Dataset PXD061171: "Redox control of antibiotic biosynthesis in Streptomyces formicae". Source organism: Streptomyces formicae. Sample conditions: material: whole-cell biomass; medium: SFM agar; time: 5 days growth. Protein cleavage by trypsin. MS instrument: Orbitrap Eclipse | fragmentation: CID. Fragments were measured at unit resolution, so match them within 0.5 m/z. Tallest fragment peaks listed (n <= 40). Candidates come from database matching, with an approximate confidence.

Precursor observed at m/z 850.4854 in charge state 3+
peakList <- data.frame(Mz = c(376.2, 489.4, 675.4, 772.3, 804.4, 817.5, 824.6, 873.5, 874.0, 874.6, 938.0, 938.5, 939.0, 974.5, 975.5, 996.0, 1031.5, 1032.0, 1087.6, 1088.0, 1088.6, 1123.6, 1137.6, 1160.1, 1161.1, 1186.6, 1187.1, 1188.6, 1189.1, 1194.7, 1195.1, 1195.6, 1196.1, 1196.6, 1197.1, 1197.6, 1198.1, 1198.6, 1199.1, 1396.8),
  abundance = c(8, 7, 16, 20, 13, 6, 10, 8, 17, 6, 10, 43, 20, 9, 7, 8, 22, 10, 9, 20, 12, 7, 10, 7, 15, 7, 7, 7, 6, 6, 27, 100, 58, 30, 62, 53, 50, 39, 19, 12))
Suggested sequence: [+304.2071]-AIADEIGYPVLVRPSYVLGGR
Confidence in the match: 90%
Also possible: none in contention
Elemental formula: C111[13C]7H190N28[15N]2O32
Precursor error: +0.2 ppm
Bond coverage: 9 of 20
Protein: Carbamoyl phosphate synthase large chain (carB, A0A291Q485)
Location: 706-726
Observed mass: 2548.434 Da
Identified fragments: 376.2 is b1, 489.4 is b2, 675.4 is b4, 804.4 is b5, 874.0 is y16++, 938.5 is y17++, 974.5 is b7, 975.5 is b7 isotope, 996.0 is y18++, 1031.5 is y19++, 1088.0 is y20++, 1137.6 is b8, 1160.1 is b19++, 1188.6 is b20++